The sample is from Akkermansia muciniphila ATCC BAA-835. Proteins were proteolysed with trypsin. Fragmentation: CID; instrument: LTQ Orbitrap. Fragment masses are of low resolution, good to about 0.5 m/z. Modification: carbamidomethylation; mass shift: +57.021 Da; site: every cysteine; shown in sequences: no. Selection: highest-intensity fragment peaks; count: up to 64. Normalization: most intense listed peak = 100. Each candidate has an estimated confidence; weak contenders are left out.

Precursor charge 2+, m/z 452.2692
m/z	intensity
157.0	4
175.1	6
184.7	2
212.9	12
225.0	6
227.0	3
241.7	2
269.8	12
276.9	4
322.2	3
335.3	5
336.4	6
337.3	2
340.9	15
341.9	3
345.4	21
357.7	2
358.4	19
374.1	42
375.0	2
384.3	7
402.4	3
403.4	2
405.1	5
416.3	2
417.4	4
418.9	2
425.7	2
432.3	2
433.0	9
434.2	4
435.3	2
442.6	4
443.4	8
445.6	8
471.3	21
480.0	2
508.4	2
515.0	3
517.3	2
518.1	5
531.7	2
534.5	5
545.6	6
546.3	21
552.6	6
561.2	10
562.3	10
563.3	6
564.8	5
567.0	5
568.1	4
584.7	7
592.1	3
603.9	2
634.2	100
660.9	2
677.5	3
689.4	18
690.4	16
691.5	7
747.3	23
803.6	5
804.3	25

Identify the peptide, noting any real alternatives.
- VGIYIPGGK, 0.99

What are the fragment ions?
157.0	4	b2
175.1	6	n/a
184.7	2	n/a
212.9	12	n/a
225.0	6	n/a
227.0	3	n/a
241.7	2	n/a
269.8	12	n/a
276.9	4	n/a
322.2	3	n/a
335.3	5	n/a
336.4	6	n/a
337.3	2	n/a
340.9	15	n/a
341.9	3	n/a
345.4	21	n/a
357.7	2	n/a
358.4	19	n/a
374.1	42	y7++
375.0	2	n/a
384.3	7	n/a
402.4	3	n/a
403.4	2	n/a
405.1	5	n/a
416.3	2	n/a
417.4	4	n/a
418.9	2	n/a
425.7	2	n/a
432.3	2	n/a
433.0	9	b4
434.2	4	b4 13C
435.3	2	n/a
442.6	4	n/a
443.4	8	precursor-H2O++
445.6	8	n/a
471.3	21	y5
480.0	2	n/a
508.4	2	n/a
515.0	3	n/a
517.3	2	n/a
518.1	5	n/a
531.7	2	n/a
534.5	5	n/a
545.6	6	n/a
546.3	21	b5
552.6	6	n/a
561.2	10	n/a
562.3	10	n/a
563.3	6	n/a
564.8	5	n/a
567.0	5	n/a
568.1	4	n/a
584.7	7	n/a
592.1	3	n/a
603.9	2	n/a
634.2	100	y6
660.9	2	n/a
677.5	3	n/a
689.4	18	n/a
690.4	16	n/a
691.5	7	n/a
747.3	23	y7
803.6	5	n/a
804.3	25	y8

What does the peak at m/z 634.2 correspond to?
m/z: 634.2 | Ion: y6 | Description: the last 6 residues (YIPGGK), charge 1+

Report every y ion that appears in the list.
y5, y6, y7 and y8.